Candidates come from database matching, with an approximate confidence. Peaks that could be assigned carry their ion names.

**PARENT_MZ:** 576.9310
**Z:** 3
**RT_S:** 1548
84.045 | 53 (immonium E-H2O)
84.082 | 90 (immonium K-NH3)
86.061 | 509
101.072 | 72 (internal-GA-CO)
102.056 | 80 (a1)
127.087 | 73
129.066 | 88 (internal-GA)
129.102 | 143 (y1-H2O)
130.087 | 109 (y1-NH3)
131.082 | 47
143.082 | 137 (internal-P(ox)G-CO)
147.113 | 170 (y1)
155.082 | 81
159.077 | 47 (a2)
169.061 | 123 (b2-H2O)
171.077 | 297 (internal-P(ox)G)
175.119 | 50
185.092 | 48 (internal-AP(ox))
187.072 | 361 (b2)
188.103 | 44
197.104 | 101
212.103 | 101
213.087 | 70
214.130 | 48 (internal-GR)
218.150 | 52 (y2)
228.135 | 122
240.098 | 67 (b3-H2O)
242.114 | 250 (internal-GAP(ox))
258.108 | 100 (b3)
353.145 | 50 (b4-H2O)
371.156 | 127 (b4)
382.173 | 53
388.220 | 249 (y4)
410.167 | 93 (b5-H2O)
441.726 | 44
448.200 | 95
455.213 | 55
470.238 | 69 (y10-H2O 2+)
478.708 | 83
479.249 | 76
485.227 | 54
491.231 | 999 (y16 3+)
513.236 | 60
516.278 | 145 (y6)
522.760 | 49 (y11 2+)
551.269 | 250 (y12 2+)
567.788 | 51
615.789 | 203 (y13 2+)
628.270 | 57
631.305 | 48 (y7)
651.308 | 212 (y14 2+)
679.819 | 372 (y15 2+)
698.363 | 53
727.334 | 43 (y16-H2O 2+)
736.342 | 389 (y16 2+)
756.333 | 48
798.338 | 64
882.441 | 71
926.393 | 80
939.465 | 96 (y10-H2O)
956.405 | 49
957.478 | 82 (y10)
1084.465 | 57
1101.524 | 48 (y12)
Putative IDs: {"EGAP(ox)GAEGSP(ox)GRDGAP(ox)GAK": "75%", "something unlisted": "25%"}
Observed mass: 1727.771 Da

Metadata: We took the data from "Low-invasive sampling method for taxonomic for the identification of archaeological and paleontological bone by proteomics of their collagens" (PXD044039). Tape-disc sampling of bone, urea extraction, 10 kDa filter eFASP tryptic digestion (or gelatinization and in-solution trypsin digestion for other sampling methods), C18 desalting; LC-MS/MS on Q Exactive Plus and MALDI FTICR MS. Sample conditions: material: bone. The peptides come from proteins digested with trypsin. MS used: Q Exactive Plus.